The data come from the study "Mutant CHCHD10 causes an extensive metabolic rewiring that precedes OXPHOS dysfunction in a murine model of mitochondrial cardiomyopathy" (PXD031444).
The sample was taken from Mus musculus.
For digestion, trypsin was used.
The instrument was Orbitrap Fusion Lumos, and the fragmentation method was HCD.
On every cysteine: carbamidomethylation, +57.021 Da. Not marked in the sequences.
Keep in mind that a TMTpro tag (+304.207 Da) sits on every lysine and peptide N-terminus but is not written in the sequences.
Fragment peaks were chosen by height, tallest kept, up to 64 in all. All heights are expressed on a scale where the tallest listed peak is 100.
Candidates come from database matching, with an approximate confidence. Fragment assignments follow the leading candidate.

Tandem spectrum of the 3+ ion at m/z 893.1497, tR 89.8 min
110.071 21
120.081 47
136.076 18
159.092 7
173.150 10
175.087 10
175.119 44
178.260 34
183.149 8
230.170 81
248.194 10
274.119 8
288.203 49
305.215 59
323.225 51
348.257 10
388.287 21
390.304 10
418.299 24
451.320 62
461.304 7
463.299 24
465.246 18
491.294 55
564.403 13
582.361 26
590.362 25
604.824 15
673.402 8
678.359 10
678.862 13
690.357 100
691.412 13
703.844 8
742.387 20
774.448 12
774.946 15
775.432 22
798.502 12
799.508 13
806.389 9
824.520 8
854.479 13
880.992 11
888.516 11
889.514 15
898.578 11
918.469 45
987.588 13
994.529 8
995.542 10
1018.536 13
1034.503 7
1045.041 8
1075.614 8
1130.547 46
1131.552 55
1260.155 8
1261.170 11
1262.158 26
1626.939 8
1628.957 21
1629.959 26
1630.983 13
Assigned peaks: 120.081 (F immonium), 136.076 (Y immonium), 159.092 (W immonium), 175.119 (y1), 288.203 (y2), 305.215 (intact tag), 463.299 (a1), 491.294 (b1), 590.362 (b2), 673.402 (b3-18), 690.357 (y5), 691.412 (b3), 774.448 (b7(2+)), 774.946 (b7(2+) isotope), 854.479 (b4), 918.469 (y7), 1130.547 (y9), 1131.552 (y9 isotope), 1626.939 (b8-18)
Top hit: WVTYFNKPDIDAW[+15.9949]ELR
ID confidence: 70%
Measured neutral mass: 2676.427 Da